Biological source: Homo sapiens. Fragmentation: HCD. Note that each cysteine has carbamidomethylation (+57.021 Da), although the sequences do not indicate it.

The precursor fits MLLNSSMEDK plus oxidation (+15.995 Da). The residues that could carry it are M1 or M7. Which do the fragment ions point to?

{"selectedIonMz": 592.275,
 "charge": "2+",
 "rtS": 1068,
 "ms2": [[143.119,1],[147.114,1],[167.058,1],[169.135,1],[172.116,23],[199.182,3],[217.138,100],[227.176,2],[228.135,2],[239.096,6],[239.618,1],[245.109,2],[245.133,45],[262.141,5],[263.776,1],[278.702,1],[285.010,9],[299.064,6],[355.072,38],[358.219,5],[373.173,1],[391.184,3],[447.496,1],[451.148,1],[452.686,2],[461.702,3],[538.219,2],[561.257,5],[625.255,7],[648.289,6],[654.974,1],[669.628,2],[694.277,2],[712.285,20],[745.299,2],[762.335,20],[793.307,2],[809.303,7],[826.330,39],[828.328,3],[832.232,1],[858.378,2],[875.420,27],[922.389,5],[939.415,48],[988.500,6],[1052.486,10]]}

The residue carrying it is M7: MLLNSSM(ox)EDK. b2 at 245.133, y7 at 826.330 and y8 at 939.415 will fit M7 but will not fit M1.

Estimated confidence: confident, 99%
Peaks accounted for:
- a2, 217.14
- y8, 939.42
- b2, 245.13
- y7, 826.33
- y8-CH4SO, 875.42
- y6, 712.29
- y7-CH4SO, 762.34
- y9, 1052.49
- y5, 625.26
- y7-NH3, 809.30
- y9-CH4SO, 988.50
- y6-CH4SO, 648.29
- y2, 262.14
- b3, 358.22
- y5-CH4SO, 561.26
- internal LL-CO, 199.18
- y3, 391.18
- y8-NH3 2+, 461.70
- y6-H2O, 694.28
- internal LN, 228.14
- internal LL, 227.18
- y4, 538.22
- y1, 147.11
- y3-H2O, 373.17
- internal SSM(ox)E, 451.15